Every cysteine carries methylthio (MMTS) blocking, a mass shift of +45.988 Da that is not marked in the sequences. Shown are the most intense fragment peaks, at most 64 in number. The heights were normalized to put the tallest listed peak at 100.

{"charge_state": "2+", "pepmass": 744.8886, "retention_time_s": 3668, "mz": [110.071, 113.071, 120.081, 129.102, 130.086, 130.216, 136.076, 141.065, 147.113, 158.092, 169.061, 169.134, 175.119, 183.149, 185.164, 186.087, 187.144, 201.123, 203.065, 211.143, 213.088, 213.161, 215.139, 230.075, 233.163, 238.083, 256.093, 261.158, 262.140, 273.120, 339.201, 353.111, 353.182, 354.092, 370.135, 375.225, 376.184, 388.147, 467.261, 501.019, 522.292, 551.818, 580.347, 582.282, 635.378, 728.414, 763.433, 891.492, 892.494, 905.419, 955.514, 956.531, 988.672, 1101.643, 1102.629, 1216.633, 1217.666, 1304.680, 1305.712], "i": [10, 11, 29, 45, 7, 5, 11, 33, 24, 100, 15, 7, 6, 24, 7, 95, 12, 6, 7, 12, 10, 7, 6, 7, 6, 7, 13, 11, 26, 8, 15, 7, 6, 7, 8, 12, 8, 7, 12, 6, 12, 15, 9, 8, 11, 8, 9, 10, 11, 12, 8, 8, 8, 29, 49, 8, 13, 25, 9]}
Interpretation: NASDPIQQLFLDK
Confidence in the match: very high
Alternative assignments: none
PTMs: none
Bond coverage: 10 of 12
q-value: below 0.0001
Neutral mass: 1487.763 Da
Peak assignments:
147.11  y(1)
262.14  y(2)
375.23  y(3)
522.29  y(4)
635.38  y(5)
763.43  y(6)
891.49  y(7)
1101.64  y(9)
186.09  b(2)
273.12  b(3)
388.15  b(4)
129.10  y(1)-H2O
130.09  y(1)-NH3
169.06  b(2)-NH3
256.09  b(3)-NH3
370.14  b(4)-H2O
158.09  a(2)
183.15  internal PI-CO
203.07  internal SD
211.14  internal PI
213.09  internal DP
233.16  internal LF-CO
261.16  internal LF
339.20  internal PIQ
467.26  internal PIQQ
580.35  internal PIQQL
120.08  immonium F
892.49  y(7) iso1

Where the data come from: Sampled organism(s): Diaphorina citri. Enzyme used for proteolysis: trypsin. Run on Q Exactive.